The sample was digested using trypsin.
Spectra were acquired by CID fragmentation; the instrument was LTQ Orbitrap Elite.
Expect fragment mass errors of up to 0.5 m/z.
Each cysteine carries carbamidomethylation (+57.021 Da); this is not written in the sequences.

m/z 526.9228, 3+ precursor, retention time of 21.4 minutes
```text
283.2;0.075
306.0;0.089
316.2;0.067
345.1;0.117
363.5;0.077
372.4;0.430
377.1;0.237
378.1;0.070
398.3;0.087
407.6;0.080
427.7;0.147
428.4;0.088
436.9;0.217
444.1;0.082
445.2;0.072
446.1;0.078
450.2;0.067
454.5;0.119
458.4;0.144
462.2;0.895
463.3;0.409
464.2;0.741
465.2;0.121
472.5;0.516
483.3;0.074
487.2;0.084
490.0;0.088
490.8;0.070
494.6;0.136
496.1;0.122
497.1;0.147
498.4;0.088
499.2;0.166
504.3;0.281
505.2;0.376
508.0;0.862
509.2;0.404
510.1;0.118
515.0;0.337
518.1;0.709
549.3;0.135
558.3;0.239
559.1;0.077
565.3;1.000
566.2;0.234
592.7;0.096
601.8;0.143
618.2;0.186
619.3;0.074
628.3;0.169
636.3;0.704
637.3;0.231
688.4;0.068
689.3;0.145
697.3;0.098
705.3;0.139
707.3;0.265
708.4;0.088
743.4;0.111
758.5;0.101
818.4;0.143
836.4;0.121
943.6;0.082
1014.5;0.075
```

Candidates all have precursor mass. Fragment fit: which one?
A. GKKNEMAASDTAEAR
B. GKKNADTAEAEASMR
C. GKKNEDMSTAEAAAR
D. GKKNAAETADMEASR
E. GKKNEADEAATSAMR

Best fit: E
Count the b and y ions that match: 5 for A, 9 for B, 7 for C, 7 for D and 20 for E.

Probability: 99%
Assigned peaks: 565.3 -> y(5); 508.0 -> b(10)²⁺ or y(14)³⁺; 464.2 -> y(4); 636.3 -> y(6); 472.5 -> b(9)²⁺; 372.4 -> b(7)²⁺; 707.3 -> y(7); 558.3 -> b(11)²⁺; 377.1 -> y(3); 566.2 -> y(5) iso1; 436.9 -> b(8)²⁺; 628.3 -> b(6); 427.7 -> b(8)-H2O²⁺; 601.8 -> b(12)²⁺; 549.3 -> b(11)-H2O²⁺; 836.4 -> y(8); 465.2 -> y(4) iso1; 743.4 -> b(7); 697.3 -> y(13)²⁺; 708.4 -> y(7) iso1; 943.6 -> b(9); 1014.5 -> b(10); 283.2 -> y(5)²⁺; 378.1 -> y(3) iso1; 688.4 -> y(13)-H2O²⁺